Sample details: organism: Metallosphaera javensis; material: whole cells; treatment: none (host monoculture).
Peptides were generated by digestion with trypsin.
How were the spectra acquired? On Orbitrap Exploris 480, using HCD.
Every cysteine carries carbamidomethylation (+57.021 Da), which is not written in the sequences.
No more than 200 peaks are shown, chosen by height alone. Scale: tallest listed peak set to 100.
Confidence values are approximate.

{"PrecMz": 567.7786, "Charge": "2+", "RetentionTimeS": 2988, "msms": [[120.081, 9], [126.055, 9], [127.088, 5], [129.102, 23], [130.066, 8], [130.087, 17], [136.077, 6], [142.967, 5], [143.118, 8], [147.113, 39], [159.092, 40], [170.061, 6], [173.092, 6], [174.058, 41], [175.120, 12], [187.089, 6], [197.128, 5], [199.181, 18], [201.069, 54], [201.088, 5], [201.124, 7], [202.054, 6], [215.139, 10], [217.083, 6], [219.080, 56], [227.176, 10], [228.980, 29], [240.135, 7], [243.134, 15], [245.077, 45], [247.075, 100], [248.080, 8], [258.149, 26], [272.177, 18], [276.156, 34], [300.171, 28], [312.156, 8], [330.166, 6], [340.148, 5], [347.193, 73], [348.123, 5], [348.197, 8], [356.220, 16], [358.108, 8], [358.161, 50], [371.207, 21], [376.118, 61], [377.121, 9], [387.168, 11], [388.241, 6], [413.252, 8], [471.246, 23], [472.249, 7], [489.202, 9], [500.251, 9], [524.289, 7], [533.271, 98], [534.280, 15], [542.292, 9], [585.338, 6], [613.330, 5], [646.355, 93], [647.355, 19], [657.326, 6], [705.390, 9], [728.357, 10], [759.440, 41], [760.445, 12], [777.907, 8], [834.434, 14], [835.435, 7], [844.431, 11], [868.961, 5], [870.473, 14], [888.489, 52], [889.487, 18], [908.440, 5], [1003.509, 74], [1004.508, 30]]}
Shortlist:
#1 MDEILWAEK (confidence 99%)
Calculated mass: 1133.5427 Da
Precursor error: -0.0 ppm
Observed mass: 1133.543 Da
Order not shown by the fragments: none
Interpreted peaks: 129.10 y1-H2O, 130.09 y1-NH3, 147.11 y1, 159.09 imm(W), 173.09 internal-AE-CO, 199.18 internal-IL-CO, 201.09 internal-AE, 215.14 internal-EI-CO, 217.08 internal-DE-CO, 219.08 a2, 227.18 internal-IL, 243.13 internal-EI, 245.08 internal-DE, 247.08 b2, 248.08 b2 isotope, 272.18 internal-LW-CO, 276.16 y2, 300.17 internal-LW, 330.17 y3-NH3, 340.15 internal-DEI-H2O, 347.19 y3, 348.12 a3, 348.20 y3 isotope, 356.22 internal-EIL, 358.11 b3-H2O, 358.16 internal-DEI, 371.21 internal-LWA, 376.12 b3, 377.12 b3 isotope, 387.17 internal-WAE, 413.25 internal-ILW, 471.25 internal-DEIL, 472.25 internal-DEIL isotope, 489.20 b4, 500.25 internal-LWAE, 533.27 y4, 646.36 y5, 647.36 y5 isotope, 759.44 y6, 760.45 y6 isotope, 870.47 y7-H2O, 888.49 y7, 889.49 y7 isotope, 1003.51 y8, 1004.51 y8 isotope